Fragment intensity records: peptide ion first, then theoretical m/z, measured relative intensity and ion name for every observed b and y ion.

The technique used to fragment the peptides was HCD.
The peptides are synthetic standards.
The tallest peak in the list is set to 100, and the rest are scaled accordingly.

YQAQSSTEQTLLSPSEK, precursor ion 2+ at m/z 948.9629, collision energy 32
147.113 3 y1+
276.155 16 y2+
292.129 100 b2+
363.166 18 b3+
363.187 2 y3+
460.240 46 y4+
491.225 3 b4+
501.777 4 y9++
547.272 83 y5+
578.257 4 b5+
660.356 17 y6+
773.440 21 y7+
874.488 27 y8+
895.379 2 b8+
1002.547 17 y9+
1232.637 7 y11+
1319.669 19 y12+
1406.701 49 y13+
1534.738 5 b14+
1534.760 5 y14+
1605.797 14 y15+

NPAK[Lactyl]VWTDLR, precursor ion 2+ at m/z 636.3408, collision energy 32
175.119 31 y1+
212.103 41 b2+
283.140 22 b3+
288.203 100 y2+
403.230 4 y3+
483.256 25 b4+
495.274 5 y7++
504.278 24 y4+
579.319 16 y9++
582.325 9 b5+
690.357 61 y5+
768.404 1 b6+
789.425 73 y6+
984.479 3 b8+
989.541 44 y7+
1060.579 20 y8+
1157.631 3 y9+

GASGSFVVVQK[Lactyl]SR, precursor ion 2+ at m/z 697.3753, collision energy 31
129.066 25 b2+
175.119 39 y1+
216.098 45 b3+
262.151 12 y2+
273.119 5 b4+
360.151 5 b5+
507.220 10 b6+
517.803 3 y8++
590.326 38 y4+
606.288 9 b7+
633.346 4 y11++
689.394 71 y5+
705.357 9 b8+
788.462 100 y6+
887.531 71 y7+
1034.599 39 y8+
1121.631 8 y9+
1178.653 5 y10+

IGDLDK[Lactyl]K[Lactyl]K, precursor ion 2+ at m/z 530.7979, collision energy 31
147.113 32 y1+
171.113 29 b2+
286.140 37 b3+
347.229 21 y2+
388.232 6 y5++
399.224 8 b4+
457.745 1 b7++
514.251 3 b5+
547.345 19 y3+
662.372 27 y4+
714.367 1 b6+
775.456 24 y5+
890.483 33 y6+
914.483 1 b7+
947.504 100 y7+

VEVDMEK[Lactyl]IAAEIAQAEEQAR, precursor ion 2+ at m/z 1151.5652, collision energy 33
175.119 13 y1+
229.118 25 b2+
246.156 6 y2+
328.187 4 b3+
374.215 14 y3+
443.214 8 b4+
503.257 12 y4+
574.254 3 b5+
632.300 9 y5+
703.337 16 y6+
831.396 17 y7+
902.433 35 y8+
930.462 2 y16++
1015.517 27 y9+
1016.497 26 b8+
1087.534 3 b9+
1144.559 31 y10+
1215.596 40 y11+
1286.634 78 y12+
1287.614 100 b11+
1399.718 28 y13+
1400.698 51 b12+
1599.834 12 y14+
1728.876 3 y15+

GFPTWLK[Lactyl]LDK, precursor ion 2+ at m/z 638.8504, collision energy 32
147.113 15 y1+
205.097 18 b2+
262.140 16 y2+
302.150 3 b3+
375.224 16 y3+
403.198 2 b4+
437.755 2 y6++
488.279 1 y7++
508.284 1 b8++
536.805 100 y8++
575.340 30 y4+
589.277 1 b5+
610.340 2 y9++
688.424 31 y5+
702.361 1 b6+
874.503 60 y6+
975.551 51 y7+
1015.561 1 b8+
1072.604 51 y8+

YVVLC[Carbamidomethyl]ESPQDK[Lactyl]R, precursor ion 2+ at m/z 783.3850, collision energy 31
175.119 28 y1+
263.139 100 b2+
362.207 46 b3+
375.235 49 y2+
401.706 1 y6++
466.228 12 y7++
475.292 3 b4+
490.262 2 y3+
602.785 2 y9++
618.321 11 y4+
696.329 2 b11++
715.373 43 y5+
802.405 55 y6+
851.397 1 b7+
931.448 40 y7+
1391.651 2 b11+

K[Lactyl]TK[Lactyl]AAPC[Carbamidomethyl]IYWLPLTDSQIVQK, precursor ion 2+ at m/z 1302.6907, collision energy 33
147.113 4 y1+
275.171 6 y2+
302.171 20 b2+
374.240 10 y3+
487.324 9 y4+
502.287 33 b3+
573.324 30 b4+
615.382 4 y5+
644.361 15 b5+
702.414 15 y6+
817.441 6 y7+
918.489 13 y8+
1031.573 3 y9+
1128.626 100 y10+
1241.710 23 y11+
1427.789 12 y12+
1590.853 10 y13+
1703.937 3 y14+